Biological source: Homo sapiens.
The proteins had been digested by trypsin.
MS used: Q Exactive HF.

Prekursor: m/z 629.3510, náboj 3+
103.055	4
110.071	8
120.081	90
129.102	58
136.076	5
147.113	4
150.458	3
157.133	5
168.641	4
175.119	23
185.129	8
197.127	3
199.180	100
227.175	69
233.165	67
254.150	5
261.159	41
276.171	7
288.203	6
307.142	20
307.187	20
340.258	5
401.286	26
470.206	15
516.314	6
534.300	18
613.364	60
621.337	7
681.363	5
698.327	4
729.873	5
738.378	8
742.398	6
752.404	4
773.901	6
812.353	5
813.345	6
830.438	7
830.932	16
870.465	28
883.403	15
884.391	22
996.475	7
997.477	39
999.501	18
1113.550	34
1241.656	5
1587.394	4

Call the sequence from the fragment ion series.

The precursor, m/z 629.3510 with charge state 3+, has neutral mass 1885.031 Da.

y ladder (C-terminus first), start = water + proton (19.018):
y1 175.119: +156.101 = R
y2 288.203: +113.084 = L/I
y3 401.286: +113.083 = L/I
y4 516.314: +115.028 = D
y5 613.364: +97.050 = P
y6 742.398: +129.034 = E
y? 870.465: +128.067 = perhaps Q, or A + G (order unknown)
y? 999.501: +129.036 = E
y? 1113.550: +114.049 = N
y? 1241.656: +128.106 = K
Remaining mass between the last y ion and MH+: 644.38 = residues not identified by this step

The b-ion series, read from the N-terminus, with a start of 1.007 (one proton):
b2 227.175: +226.168 = maybe L/I + L/I
b3 340.258: +113.083 = L/I

b 340.258 plus y 1241.656 differs from the neutral mass plus two protons by 305.13 = residues not identified by this step

So far the sequence reads (226.168 Da)L(305.13 Da)KNE(128.067 Da)EPDLLR, with masses in place of the unread parts. I and L are not distinguished.

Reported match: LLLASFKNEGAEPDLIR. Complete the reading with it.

226.168 = LL (calculated 226.168)
305.13 = ASF (calculated 305.138)
128.067 = GA (calculated 128.059)
The whole peptide comes to 1885.031 Da, against 1885.031 measured.

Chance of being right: 99%
Peak assignments: y1 (175.119); y2 (288.203); y3 (401.286); y4 (516.314); y5 (613.364); y5 2+ (307.187); y6 (742.398); y8 (870.465); y9 (999.501); y10 (1113.550); y11 (1241.656); y11 2+ (621.337); y13 2+ (738.378); y14 2+ (773.901); y15 2+ (830.438); b2 (227.175); b3 (340.258); y13-NH3 2+ (729.873); a2 (199.180); internal LA-CO (157.133); internal LA (185.129); internal FK (276.171); Imm-F (120.081)